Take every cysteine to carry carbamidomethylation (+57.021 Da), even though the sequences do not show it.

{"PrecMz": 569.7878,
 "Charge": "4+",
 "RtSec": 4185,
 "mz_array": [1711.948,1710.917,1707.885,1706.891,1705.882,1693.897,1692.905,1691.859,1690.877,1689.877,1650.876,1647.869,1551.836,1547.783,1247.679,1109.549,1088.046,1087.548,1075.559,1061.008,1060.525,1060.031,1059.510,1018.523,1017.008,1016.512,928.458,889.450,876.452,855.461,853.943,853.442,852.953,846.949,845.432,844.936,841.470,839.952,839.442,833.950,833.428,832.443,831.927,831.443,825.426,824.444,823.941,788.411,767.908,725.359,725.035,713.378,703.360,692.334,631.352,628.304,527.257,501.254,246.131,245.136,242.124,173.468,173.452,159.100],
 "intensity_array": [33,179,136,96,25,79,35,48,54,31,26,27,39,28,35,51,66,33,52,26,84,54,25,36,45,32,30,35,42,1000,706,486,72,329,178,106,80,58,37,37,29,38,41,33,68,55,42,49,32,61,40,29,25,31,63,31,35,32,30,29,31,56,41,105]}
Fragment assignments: z1 +R (159.100), z2 +S (246.131), z5 +TPG (501.254), z13^2 (703.360), z15^2 +FP (825.426), z19^2 (1018.523), z20^3 +H (725.035), c2 +SH (242.124), c5 +SPT (527.257), c6 +T (628.304), c19^2 (1016.512), c20^2 +S (1060.031), c19^2 13C (1017.008), c20^2 13C (1060.525)
Proposed sequence: SHSPTTFPRPCPTPPVTPGSR
Posterior probability: 90%
Modified residues: only the fixed ones | Calculated monoisotopic mass: 2275.1168 Da | Precursor mass error: +2.3 ppm | Explained intensity: 12% | Bonds covered: 8 of 20 | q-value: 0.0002 | Stretches of unproven order: S3-T5, F7-P8, R9-V16, T17-G19

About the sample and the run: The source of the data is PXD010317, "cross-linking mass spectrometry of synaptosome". Sample from Mus musculus. Sample details: run type: fraction series; strain: C57BL/6; material: hippocampus; extract: synaptosome fraction; treatment: DSSO cross-linking; fraction: SCX fraction 19. Proteins were cut into peptides with trypsin. Fragmentation was carried out by ETD, with LTQ Orbitrap Elite as the instrument.